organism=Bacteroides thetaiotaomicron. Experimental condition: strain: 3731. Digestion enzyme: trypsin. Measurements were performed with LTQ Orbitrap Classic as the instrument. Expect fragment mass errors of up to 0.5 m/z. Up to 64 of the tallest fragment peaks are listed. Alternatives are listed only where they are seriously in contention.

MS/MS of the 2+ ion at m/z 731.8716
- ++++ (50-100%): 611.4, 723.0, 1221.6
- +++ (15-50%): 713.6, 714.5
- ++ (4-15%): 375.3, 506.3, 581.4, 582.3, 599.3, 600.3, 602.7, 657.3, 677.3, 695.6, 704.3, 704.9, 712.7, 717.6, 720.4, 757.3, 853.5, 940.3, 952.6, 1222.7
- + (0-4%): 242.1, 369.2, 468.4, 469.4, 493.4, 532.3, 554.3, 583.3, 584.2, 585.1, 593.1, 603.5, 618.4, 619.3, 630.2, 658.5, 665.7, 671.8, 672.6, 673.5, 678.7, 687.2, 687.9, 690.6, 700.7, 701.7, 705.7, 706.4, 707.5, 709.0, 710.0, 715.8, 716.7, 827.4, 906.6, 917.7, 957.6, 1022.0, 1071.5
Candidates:
- QIPGDVYALMGNGK [99%]
PTMs: none | Mass error: +0.0 ppm | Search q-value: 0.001 | Observed mass: 1461.729 Da
Explained peaks:
mz,ion
375.3,y4
493.4,b5-18
506.3,y5
582.3,a6
611.4,y12(2+)
619.3,y6
723.0,parent-18(2+)
827.4,b8-17
853.5,y8
952.6,y9
957.6,b9
1071.5,b10-17
1221.6,y12
1222.7,y12 isotope